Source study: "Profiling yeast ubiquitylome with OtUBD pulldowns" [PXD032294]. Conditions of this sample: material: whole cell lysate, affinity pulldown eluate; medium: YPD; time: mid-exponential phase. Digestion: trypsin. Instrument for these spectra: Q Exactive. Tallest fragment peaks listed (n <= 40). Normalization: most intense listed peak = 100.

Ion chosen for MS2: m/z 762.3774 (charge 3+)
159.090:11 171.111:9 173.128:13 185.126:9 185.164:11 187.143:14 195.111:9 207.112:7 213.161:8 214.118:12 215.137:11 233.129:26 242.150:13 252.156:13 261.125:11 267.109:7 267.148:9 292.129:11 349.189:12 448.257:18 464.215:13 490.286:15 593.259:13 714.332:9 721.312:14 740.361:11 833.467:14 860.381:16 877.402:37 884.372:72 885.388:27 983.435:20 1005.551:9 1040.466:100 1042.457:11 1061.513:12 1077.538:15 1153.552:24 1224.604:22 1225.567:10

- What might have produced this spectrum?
  VNQGSLDYLAALGVYQEDMAK, very high, 99%

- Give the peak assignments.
  y9: 1040.466
y7: 884.372
b8: 877.402
y10: 1153.552
y11: 1224.604
y8: 983.435
b8-NH3: 860.381
y6: 721.312
y5: 593.259
ALG internal: 242.150
y4: 464.215
b10: 1061.513
b2: 214.118
y3: 349.189
YQ internal: 292.129
LG internal: 171.111
b7: 714.332
LA internal: 185.126

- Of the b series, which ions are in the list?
  b2, b7, b8 and b10.

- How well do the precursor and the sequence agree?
  Theoretical m/z 762.3755; mass error +2.5 ppm.

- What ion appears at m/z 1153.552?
  The peak at m/z 1153.552 belongs to y10, i.e. the last 10 residues (LGVYQEDMAK), charge 1+.

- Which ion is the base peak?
  The signal at m/z 1040.466 corresponds to y9, namely the last 9 residues (GVYQEDMAK), charge 1+.